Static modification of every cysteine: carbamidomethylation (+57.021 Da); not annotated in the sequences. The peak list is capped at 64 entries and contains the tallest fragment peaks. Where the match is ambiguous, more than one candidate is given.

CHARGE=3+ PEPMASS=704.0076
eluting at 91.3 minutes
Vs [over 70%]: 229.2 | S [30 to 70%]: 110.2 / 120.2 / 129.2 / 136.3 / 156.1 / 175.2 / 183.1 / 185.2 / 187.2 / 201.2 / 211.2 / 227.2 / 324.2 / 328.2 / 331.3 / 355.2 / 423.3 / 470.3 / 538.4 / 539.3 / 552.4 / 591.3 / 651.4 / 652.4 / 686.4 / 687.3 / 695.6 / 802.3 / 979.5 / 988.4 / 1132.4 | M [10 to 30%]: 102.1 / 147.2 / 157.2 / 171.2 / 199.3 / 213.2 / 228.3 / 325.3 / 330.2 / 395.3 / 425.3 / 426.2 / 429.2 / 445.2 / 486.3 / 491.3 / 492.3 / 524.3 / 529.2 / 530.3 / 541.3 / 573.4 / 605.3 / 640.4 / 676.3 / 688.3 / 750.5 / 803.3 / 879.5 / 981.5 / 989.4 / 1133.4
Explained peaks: {"y1": 156.1, "y2": 227.2, "y3": 355.2, "y4": 470.3, "y5": 688.3, "y6": 802.3, "y8": 988.4, "y10": 1132.4, "b2": 229.2, "b3": 328.2, "b4": 425.3, "b4 2+": 213.2, "b6": 651.4, "b7": 750.5, "b8": 879.5, "y9-H2O 2+": 529.2, "a2": 201.2, "b5 or y9 2+": 538.4, "immonium H": 110.2, "y10 iso1": 1133.4}
Ranked matches:
#1 IDVPLLVEVGSGENW(diox)DQAH (0.90)
Modified residues: dioxidation on W15; Monoisotopic mass: 2109.0015 Da; Mass error: -0.2 ppm; Explained intensity: 35%; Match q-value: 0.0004; Order not fixed by the main ion series: I1-D2, G10-S11, G12-E13

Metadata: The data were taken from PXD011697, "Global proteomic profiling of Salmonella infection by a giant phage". Species of origin: Salmonella phage SPN3US. Recorded for this sample: material: cells; medium: M9CA medium with glucose. Digestion was done with trypsin. Instrument: Orbitrap Fusion Lumos. MS2 resolution: low (0.5 m/z tolerance).